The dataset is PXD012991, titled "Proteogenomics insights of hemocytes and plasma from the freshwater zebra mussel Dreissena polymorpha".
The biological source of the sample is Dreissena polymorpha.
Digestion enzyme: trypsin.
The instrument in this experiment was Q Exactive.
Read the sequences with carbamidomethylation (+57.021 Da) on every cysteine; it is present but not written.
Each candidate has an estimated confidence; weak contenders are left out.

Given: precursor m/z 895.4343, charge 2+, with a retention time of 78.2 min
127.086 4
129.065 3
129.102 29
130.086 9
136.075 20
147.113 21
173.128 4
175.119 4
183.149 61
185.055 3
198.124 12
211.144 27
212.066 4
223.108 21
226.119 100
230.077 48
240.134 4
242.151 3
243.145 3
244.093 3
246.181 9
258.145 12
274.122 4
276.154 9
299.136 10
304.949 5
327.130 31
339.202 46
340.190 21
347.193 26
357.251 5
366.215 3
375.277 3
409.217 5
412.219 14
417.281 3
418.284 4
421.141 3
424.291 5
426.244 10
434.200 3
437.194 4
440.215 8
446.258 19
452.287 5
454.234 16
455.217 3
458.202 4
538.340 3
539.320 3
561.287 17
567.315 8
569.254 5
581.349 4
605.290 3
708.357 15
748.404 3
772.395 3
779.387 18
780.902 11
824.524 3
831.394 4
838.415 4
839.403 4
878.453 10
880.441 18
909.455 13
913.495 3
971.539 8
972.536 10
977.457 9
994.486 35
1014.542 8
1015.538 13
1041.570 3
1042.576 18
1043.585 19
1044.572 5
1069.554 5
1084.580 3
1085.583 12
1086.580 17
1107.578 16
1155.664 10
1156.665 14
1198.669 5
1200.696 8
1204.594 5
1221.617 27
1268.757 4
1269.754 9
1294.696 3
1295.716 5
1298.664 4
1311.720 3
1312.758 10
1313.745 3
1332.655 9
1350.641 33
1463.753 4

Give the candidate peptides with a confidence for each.
DNPIENLNTAFDVAEK [0.99]

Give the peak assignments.
147.113 = y1, 276.154 = y2, 347.193 = y3, 446.258 = y4, 561.287 = y5, 708.357 = y6, 779.387 = y7, 880.441 = y8, 994.486 = y9, 1107.578 = y10, 1221.617 = y11, 1350.641 = y12, 1463.753 = y13, 780.902 = y14++, 230.077 = b2, 327.130 = b3, 440.215 = b4, 569.254 = b5, 129.102 = y1-H2O, 130.086 = y1-NH3, 258.145 = y2-H2O, 977.457 = y9-NH3, 1204.594 = y11-NH3, 1332.655 = y12-H2O, 772.395 = y14-NH3++, 212.066 = b2-H2O, 299.136 = a3, 412.219 = a4, 567.315 = internal-PIENL

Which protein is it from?
F-actin cross-linking protein (DPMN_090261, A0A9D4KXE1), residues 198 to 213.

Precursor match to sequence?
The expected m/z is 895.4338, making the error +0.6 ppm.

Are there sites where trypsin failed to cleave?
None were missed.

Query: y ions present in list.
y1, y2, y3, y4, y5, y6, y7, y8, y9, y10, y11, y12, y13 and y14.